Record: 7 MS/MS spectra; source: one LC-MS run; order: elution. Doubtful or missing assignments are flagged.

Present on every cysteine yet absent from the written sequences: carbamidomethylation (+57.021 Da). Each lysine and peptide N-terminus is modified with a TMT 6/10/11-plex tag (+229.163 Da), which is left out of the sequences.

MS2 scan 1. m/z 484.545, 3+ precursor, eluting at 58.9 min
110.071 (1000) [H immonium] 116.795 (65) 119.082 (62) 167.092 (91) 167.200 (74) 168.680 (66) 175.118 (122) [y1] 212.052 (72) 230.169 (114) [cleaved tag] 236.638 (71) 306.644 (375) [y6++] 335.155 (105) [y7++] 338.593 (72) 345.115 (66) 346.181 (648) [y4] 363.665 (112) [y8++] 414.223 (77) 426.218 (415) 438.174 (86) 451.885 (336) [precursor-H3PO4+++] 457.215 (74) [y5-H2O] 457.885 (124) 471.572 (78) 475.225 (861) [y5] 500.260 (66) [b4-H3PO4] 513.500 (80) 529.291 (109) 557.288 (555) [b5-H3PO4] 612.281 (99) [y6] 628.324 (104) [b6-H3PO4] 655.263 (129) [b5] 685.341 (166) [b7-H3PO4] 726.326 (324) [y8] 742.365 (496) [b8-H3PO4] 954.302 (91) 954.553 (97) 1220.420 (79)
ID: S[+79.9663]GSGGAGGHEGGGR [0.70]; else SGS[+79.9663]GGAGGHEGGGR [0.30]
These differ only in where the modification sits.
Protein match: Uncharacterized protein (CHLRE_04g216000v5, A0A2K3DTQ6)

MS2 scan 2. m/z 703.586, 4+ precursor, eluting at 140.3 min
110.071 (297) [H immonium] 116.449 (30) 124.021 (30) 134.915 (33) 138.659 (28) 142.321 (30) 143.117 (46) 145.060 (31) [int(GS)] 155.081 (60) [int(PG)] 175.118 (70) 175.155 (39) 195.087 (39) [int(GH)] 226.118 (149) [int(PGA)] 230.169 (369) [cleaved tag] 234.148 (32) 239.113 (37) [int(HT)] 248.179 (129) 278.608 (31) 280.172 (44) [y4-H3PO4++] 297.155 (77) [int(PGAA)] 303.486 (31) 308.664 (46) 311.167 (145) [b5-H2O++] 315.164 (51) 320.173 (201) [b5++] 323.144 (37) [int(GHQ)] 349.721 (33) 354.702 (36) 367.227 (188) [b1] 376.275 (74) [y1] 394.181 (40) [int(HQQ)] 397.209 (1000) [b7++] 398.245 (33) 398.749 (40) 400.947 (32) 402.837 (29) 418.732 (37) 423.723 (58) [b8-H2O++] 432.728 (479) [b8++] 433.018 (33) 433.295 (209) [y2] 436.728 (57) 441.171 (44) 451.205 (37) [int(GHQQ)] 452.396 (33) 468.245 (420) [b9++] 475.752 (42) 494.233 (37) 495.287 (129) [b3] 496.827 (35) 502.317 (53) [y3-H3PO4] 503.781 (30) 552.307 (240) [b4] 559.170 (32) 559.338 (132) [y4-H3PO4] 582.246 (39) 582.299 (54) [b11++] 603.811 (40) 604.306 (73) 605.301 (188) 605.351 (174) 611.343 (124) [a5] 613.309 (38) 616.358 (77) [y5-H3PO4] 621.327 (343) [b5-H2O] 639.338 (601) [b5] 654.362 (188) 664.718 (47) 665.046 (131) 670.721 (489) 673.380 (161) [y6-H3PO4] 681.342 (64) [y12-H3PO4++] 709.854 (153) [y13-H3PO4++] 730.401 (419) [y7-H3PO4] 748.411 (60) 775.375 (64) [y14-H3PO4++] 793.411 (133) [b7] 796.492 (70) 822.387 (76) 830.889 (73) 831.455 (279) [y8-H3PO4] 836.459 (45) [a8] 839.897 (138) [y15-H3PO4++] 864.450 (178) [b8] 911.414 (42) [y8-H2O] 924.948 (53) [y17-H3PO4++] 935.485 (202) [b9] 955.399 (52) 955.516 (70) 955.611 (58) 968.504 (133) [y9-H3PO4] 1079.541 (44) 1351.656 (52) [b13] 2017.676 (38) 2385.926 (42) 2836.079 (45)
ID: HGAGSPGAAVEMGHQQHTGGGGS[+79.9663]GK via the M+1 peak [0.99]
Formula: C107[13C]8H183N36[15N]2O40PS
Protein match: ABC transporter domain-containing protein (CHLRE_14g618400v5, A0A2K3CXR7)

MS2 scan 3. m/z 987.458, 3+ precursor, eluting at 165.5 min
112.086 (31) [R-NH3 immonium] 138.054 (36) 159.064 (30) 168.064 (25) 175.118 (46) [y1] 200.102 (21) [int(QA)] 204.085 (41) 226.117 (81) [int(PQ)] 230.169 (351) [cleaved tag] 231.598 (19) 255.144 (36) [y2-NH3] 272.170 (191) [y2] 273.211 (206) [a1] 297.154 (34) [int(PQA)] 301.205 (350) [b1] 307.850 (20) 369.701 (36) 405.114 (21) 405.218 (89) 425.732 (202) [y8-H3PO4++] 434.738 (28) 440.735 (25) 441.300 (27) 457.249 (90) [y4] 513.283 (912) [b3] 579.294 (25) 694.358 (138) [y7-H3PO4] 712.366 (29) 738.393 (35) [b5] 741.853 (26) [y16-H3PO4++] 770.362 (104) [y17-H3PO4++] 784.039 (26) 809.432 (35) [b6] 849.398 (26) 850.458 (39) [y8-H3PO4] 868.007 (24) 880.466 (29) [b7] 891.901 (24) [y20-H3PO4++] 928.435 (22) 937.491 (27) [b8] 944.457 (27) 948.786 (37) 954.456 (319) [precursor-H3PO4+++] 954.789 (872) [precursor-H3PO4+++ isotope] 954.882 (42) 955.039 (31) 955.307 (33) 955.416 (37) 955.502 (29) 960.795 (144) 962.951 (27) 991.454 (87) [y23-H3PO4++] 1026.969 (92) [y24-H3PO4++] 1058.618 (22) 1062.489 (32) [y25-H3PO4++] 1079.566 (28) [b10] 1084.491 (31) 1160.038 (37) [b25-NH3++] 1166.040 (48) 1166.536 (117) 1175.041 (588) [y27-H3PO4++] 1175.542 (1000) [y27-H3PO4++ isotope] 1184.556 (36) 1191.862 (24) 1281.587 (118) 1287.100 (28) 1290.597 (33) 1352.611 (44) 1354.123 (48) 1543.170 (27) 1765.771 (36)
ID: APDPQAAGAAGGEGGAASGSSDRPAS[+79.9663]GQPR via the M+1 peak [0.65]; else APDPQAAGAAGGEGGAAS[+79.9663]GSSDRPASGQPR via the M+1 peak [0.10]; else APDPQAAGAAGGEGGAASGS[+79.9663]SDRPASGQPR via the M+1 peak [0.05]; else APDPQAAGAAGGEGGAASGSS[+79.9663]DRPASGQPR via the M+1 peak [0.05]
These differ only in where the modification sits.
Protein match: Cyclic nucleotide-binding domain-containing protein (CHLRE_07g354650v5, A0A2K3DLJ1)

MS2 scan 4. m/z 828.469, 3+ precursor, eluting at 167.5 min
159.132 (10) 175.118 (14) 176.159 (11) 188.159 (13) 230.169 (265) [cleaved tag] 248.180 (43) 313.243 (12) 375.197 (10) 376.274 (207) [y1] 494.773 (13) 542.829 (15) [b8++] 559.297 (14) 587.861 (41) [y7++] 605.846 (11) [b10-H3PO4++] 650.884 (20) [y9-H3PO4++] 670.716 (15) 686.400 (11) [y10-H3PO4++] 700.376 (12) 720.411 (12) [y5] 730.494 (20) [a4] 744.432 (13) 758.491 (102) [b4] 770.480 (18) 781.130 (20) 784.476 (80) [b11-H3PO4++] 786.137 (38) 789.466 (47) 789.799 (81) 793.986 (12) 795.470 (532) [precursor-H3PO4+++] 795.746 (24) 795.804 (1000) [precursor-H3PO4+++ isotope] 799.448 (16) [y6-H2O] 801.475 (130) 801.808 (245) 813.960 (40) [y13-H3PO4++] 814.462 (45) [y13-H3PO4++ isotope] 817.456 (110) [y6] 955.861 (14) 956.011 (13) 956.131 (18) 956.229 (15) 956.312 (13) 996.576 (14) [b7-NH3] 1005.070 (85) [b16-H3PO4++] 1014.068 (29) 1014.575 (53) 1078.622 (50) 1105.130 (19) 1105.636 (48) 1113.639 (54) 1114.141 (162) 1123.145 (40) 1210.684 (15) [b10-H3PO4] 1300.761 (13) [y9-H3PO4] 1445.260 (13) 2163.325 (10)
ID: GGGKPGTAGS[+79.9663]KPGTADK via the M+1 peak [0.90]
Formula: C93[13C]16H185N24[15N]4O34P
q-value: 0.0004

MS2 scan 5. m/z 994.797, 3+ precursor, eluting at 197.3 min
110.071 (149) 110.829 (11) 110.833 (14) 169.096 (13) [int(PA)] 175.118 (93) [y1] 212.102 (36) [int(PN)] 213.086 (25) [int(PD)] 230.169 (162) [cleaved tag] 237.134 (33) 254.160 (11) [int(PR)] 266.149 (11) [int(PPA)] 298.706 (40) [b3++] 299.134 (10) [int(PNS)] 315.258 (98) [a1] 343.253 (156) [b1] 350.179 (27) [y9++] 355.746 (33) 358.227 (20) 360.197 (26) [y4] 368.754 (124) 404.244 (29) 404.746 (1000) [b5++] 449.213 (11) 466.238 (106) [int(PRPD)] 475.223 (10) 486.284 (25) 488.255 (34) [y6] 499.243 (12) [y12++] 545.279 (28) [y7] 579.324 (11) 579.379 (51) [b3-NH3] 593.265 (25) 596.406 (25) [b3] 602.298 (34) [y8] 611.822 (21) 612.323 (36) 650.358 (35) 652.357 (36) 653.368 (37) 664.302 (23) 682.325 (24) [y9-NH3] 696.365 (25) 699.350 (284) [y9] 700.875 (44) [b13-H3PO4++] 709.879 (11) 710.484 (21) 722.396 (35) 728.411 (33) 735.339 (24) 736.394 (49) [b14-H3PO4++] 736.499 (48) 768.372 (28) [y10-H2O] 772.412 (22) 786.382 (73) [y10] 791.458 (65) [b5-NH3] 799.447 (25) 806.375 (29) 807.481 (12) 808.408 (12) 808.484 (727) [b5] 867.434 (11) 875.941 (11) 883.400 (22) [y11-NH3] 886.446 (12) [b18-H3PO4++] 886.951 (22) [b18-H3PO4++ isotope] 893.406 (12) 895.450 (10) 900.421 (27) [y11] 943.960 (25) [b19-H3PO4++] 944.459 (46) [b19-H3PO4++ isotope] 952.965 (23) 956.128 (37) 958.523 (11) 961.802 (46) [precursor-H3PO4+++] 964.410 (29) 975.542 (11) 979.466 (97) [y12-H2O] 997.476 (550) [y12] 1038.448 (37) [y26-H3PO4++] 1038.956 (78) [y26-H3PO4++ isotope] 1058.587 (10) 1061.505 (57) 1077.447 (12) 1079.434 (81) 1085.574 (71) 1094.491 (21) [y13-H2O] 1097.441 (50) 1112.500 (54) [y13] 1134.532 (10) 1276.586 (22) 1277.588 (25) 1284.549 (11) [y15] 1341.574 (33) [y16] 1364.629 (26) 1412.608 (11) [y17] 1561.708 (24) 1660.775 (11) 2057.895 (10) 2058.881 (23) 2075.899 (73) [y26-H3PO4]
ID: IPRPDPPASGGGS[+79.9663]AAGGDDPNSPGGGAGGAR via the M+1 peak [0.60]; else IPRPDPPAS[+79.9663]GGGSAAGGDDPNSPGGGAGGAR via the M+1 peak [0.35]
These differ only in where the modification sits.
Protein match: Uncharacterized protein (CHLRE_15g639100v5, A0A2K3CWR1)

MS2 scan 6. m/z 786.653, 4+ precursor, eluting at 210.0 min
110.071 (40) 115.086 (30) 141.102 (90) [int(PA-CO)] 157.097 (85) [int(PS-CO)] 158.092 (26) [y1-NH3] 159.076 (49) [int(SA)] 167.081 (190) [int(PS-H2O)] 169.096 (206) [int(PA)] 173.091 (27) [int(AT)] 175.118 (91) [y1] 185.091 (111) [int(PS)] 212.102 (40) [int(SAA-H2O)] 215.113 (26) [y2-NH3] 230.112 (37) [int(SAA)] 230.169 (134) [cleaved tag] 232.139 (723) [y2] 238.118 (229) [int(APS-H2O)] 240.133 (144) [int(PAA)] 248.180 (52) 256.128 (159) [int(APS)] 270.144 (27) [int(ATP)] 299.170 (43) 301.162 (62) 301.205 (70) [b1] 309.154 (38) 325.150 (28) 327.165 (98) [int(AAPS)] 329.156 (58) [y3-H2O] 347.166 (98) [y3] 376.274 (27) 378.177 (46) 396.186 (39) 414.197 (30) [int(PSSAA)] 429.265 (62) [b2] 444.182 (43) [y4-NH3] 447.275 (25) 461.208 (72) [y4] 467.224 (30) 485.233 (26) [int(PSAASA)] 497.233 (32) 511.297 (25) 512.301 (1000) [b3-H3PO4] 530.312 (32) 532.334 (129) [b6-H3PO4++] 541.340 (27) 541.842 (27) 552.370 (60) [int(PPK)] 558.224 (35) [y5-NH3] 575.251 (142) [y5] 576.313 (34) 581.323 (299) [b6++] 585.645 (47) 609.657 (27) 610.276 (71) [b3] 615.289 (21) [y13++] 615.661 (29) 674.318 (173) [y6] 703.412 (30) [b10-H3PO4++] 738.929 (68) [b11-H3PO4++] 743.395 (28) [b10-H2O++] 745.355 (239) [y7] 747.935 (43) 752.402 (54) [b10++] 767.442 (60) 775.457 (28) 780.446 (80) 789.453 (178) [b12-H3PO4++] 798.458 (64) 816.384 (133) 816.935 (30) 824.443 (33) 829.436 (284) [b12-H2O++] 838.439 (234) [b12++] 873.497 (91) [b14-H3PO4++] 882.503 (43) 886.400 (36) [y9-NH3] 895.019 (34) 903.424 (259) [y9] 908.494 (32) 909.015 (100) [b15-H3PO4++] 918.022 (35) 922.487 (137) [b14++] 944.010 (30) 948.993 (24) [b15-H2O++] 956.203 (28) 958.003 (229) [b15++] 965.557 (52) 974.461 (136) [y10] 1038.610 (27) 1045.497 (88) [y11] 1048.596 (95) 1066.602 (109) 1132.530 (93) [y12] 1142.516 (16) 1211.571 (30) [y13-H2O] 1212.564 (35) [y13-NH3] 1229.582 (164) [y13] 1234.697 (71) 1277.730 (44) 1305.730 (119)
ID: AQT[+79.9663]PPKPSSAATPAAPSAASAAVNNN[+0.9840]GR [0.90]
Formula: C124[13C]8H218N37[15N]2O47P
Protein match: non-specific serine/threonine protein kinase (CHLRE_01g001800v5, A0A2K3E4Q7)

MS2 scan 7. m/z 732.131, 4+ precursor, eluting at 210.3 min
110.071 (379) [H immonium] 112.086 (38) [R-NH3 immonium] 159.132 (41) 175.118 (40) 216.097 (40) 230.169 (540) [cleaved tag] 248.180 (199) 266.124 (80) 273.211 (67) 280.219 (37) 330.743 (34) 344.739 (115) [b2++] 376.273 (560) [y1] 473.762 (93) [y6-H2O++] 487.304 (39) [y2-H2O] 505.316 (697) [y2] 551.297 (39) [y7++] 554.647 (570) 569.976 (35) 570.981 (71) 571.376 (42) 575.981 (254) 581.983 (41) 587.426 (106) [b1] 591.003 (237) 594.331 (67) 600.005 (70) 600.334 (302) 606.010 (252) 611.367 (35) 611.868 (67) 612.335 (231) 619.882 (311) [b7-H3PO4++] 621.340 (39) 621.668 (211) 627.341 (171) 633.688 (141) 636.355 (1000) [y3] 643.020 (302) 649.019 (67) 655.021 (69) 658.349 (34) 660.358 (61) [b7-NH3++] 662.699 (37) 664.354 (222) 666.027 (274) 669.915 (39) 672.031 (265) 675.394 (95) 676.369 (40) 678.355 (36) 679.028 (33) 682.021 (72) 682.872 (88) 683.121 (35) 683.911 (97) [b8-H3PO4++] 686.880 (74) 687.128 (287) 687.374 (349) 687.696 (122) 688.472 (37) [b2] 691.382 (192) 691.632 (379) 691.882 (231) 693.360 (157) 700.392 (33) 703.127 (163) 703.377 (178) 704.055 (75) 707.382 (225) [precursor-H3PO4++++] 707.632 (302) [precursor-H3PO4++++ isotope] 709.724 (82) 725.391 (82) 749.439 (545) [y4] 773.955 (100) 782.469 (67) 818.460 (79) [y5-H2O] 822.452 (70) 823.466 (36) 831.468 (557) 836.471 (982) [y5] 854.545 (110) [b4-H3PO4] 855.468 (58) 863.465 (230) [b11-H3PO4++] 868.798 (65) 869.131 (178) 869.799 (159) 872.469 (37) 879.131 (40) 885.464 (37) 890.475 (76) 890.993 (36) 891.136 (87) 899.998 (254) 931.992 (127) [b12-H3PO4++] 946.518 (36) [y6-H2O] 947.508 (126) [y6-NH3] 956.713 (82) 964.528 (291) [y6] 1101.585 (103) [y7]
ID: KTPS[+79.9663]LRDQPM[+15.9949]DHQSLMEK via the M+1 peak [0.98]
Formula: C113[13C]12H210N30[15N]3O40PS2
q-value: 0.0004

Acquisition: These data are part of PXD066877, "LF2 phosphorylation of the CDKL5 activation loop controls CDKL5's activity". organism=Chlamydomonas reinhardtii. Experimental condition: method: TMT 6-plex, Q Exactive Plus. The proteins underwent trypsin digestion. MS2 fragmentation method: HCD.